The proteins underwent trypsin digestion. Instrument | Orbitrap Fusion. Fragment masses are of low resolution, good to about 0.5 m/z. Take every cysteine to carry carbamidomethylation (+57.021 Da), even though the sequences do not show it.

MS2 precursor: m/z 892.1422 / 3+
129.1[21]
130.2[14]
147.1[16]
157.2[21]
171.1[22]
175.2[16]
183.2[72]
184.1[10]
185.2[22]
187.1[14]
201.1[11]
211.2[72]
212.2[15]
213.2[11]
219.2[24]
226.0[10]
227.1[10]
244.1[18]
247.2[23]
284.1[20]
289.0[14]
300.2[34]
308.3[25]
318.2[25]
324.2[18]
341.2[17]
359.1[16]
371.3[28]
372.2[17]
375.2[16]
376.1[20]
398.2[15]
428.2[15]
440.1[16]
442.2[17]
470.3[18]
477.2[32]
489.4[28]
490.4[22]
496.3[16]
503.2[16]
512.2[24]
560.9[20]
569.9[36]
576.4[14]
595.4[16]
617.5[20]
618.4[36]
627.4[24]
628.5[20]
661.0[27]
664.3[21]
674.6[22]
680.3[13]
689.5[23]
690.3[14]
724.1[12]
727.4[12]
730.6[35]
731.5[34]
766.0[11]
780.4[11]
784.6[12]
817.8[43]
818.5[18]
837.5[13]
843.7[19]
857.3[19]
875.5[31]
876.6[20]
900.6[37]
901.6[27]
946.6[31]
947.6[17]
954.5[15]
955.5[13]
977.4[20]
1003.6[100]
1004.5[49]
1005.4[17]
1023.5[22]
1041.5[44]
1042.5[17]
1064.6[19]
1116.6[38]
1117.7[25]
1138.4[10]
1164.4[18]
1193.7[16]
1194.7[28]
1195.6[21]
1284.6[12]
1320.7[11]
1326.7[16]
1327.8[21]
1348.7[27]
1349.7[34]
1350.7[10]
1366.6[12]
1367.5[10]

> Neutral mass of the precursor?
2673.405 Da [(m/z − 1.00728) × 3].

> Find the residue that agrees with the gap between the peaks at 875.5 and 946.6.
Spacing 71.1 -> alanine (A), residue mass 71.0.

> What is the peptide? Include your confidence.
1) LADAVAEHM[+15.9949]SPPLPLIGAGELVSTAAK 99%

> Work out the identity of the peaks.
- y1-H2O, 129.1
- y1, 147.1
- a2, 157.2
- b2, 185.2
- y2-NH3, 201.1
- b3, 300.2
- b4, 371.3
- b5, 470.3
- y5, 477.2
- b11^2+, 569.9
- y6, 576.4
- b12^2+, 618.4
- y7, 689.5
- y7 isotope, 690.3
- y17^2+, 817.8
- y8, 818.5
- y9, 875.5
- y9 isotope, 876.6
- b18^2+, 900.6
- y10, 946.6
- y10 isotope, 947.6
- b9, 954.5
- y11, 1003.6
- y11 isotope, 1004.5
- b10-H2O, 1023.5
- b10, 1041.5
- b10 isotope, 1042.5
- y12, 1116.6
- y12 isotope, 1117.7
- b11, 1138.4
- b24^2+, 1193.7
- y14, 1326.7
- b13, 1348.7

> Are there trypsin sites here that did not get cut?
None present.

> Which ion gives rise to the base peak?
The identity of the m/z 1003.6 peak is y11: the last 11 residues (GAGELVSTAAK), charge 1+.

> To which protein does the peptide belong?
Cystathionine beta-synthase (MSMEG_5270, A0R2X8), residues 401 to 427.

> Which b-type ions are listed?
b2, b3, b4, b5, b9, b10, b11, b12, b13, b18 and b24.